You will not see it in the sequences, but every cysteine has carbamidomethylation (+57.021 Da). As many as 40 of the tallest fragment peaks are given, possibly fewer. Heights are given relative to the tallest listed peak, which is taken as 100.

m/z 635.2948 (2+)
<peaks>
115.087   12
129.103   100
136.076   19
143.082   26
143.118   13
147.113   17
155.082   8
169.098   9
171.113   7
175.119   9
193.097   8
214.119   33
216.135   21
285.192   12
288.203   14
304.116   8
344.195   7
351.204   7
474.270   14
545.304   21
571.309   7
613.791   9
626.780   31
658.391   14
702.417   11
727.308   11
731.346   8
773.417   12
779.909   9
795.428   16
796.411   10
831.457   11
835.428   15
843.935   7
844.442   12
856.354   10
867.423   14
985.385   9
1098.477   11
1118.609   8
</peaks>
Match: K[+43.0058]LEEGMDNYK, 70% / [+43.0058]-KLEEGMDNYK, 20%
Source protein: Glutathione S-transferase omega-1 (Gsto1, O09131)
Protein positions: 152-161
Taxon: Mus musculus
Neutral mass: 1268.575 Da
Interpreted peaks (first sequence):
<peaks>
115.087   12 unassigned
129.103   100 y1-H2O
136.076   19 Y immonium
143.082   26 unassigned
143.118   13 unassigned
147.113   17 y1
155.082   8 unassigned
169.098   9 unassigned
171.113   7 unassigned
175.119   9 unassigned
193.097   8 unassigned
214.119   33 unassigned
216.135   21 unassigned
285.192   12 b2
288.203   14 unassigned
304.116   8 unassigned
344.195   7 unassigned
351.204   7 unassigned
474.270   14 unassigned
545.304   21 unassigned
571.309   7 unassigned
613.791   9 unassigned
626.780   31 precursor-NH3++
658.391   14 unassigned
702.417   11 unassigned
727.308   11 y6
731.346   8 b6
773.417   12 unassigned
779.909   9 unassigned
795.428   16 unassigned
796.411   10 unassigned
831.457   11 unassigned
835.428   15 unassigned
843.935   7 unassigned
844.442   12 unassigned
856.354   10 y7
867.423   14 unassigned
985.385   9 y8
1098.477   11 y9
1118.609   8 unassigned
</peaks>

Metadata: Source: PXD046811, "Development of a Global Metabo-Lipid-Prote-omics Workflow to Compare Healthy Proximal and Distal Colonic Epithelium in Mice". The biological source of the sample is Mus musculus. Protein cleavage by trypsin. Mass spectrometer Q Exactive HF-X, fragmentation HCD.